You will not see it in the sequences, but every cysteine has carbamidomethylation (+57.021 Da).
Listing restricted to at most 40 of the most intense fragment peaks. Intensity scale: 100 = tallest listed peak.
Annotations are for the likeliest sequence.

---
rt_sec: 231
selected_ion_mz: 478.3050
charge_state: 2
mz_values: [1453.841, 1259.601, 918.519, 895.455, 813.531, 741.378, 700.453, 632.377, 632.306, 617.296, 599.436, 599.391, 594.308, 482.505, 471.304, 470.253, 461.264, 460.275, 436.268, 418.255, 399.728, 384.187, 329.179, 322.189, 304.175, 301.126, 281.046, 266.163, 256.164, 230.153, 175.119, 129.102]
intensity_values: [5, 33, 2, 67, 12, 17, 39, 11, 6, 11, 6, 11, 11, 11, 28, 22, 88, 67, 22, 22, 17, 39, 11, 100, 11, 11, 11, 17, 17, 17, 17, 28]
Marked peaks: {"175.119": "y1 +R", "471.304": "y4 +PAK", "599.391": "y5 +K", "700.453": "y6 +T", "813.531": "y7 +I", "256.164": "b3 +AAI"}
Best hit: AAITKPAKR
Assignment confidence: 99%
Mods: none | Formula: C42H78N14O11 | Calculated mass: 954.5974 Da | Intensity explained: 16% | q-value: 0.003

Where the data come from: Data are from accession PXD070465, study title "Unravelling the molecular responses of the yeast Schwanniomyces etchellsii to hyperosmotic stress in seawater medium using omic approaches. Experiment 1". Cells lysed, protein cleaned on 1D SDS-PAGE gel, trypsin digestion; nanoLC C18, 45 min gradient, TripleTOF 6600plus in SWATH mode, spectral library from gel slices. Conditions of this sample: organism: Schwanniomyces etchellsii; strain: CECT 11406; material: yeast cells. The sample was digested using trypsin. The instrument in this experiment was TripleTOF 6600+.